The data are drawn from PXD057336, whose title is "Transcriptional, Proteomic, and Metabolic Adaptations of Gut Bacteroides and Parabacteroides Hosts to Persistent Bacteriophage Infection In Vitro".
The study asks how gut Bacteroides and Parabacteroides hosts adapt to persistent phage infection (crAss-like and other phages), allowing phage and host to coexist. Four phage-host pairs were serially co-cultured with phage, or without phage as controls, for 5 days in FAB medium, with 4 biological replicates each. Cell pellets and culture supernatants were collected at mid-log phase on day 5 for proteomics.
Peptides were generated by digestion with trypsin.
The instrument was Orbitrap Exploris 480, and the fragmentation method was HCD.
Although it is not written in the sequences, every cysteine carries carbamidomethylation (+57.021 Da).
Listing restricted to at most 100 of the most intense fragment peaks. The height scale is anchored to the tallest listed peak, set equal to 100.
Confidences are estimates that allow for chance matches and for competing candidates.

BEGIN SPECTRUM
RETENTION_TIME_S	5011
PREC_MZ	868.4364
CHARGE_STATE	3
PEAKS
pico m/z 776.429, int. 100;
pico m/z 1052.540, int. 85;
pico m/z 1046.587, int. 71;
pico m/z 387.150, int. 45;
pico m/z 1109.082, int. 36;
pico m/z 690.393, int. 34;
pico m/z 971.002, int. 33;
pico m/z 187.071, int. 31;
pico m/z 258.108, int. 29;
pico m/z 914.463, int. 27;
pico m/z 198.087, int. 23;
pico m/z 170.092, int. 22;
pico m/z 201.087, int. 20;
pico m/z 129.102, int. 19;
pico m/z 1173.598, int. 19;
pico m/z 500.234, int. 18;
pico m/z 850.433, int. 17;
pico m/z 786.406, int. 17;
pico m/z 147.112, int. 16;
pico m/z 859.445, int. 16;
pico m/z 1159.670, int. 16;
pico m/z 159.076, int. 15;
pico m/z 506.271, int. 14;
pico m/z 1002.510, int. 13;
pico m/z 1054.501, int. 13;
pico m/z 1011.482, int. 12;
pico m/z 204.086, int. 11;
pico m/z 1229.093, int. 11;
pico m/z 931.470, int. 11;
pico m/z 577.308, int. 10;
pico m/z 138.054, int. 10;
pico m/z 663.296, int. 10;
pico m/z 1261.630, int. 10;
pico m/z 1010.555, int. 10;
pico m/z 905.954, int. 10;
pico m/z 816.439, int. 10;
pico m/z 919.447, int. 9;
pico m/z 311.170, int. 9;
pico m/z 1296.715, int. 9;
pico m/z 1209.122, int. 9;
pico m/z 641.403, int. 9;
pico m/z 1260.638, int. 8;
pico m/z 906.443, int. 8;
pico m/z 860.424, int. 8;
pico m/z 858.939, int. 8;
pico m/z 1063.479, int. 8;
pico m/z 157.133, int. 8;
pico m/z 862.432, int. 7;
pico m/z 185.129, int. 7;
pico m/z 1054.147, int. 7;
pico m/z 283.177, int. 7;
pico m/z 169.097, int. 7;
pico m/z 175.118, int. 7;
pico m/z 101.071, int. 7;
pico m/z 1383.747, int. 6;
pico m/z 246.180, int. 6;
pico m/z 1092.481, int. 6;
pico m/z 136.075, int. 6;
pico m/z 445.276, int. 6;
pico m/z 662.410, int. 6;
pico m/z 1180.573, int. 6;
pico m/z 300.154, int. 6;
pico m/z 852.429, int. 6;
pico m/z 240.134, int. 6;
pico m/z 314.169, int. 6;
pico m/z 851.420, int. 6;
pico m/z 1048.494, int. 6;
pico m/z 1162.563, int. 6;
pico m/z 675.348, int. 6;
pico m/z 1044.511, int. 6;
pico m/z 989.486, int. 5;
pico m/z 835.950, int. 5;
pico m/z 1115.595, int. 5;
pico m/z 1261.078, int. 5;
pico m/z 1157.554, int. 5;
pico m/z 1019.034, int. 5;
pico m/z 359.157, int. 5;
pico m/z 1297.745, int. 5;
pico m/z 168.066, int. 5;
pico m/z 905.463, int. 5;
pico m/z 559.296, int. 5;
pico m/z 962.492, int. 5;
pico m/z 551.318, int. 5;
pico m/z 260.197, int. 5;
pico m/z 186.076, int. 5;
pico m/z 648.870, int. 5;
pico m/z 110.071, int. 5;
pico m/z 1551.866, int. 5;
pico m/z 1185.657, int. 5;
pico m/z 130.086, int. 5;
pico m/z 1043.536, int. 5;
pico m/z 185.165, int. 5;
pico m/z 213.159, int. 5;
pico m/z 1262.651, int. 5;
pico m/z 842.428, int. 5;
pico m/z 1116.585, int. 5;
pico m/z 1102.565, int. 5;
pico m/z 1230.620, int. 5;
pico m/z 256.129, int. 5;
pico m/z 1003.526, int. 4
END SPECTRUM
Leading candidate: DAAEIYIQQGRQDLADEELAQVK - very strong, 99%
Modifications: none
Chemical formula: C111H179N31O41
Calculated monoisotopic mass: 2602.2875 Da
Mass error: -0.0 ppm
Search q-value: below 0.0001
Residues whose order the peaks leave open: D1-A2, G10-Q12, E17-L19, A20-Q21
Peak labels: 147.112 y1, 246.180 y2, 445.276 y4, 816.439 y7, 931.470 y8, 1002.510 y9, 1115.595 y10, 1230.620 y11, 786.406 y14^2, 850.433 y15^2, 914.463 y16^2, 971.002 y17^2, 1052.540 y18^2, 1109.082 y19^2, 1173.598 y20^2, 1209.122 y21^2, 187.071 b2, 258.108 b3, 387.150 b4, 500.234 b5, 663.296 b6, 1229.093 b22^2, 129.102 y1-H2O, 130.086 y1-NH3, 905.463 y16-H2O^2, 905.954 y16-NH3^2, 962.492 y17-NH3^2, 1043.536 y18-H2O^2, 159.076 a2, 359.157 a4, 862.432 precursor-H2O^3, 157.133 int. LA-CO, 185.129 int. LA, 201.087 int. AE, 300.154 int. DLA, 314.169 int. AEI, 101.071 Imm-Q, 136.075 Imm-Y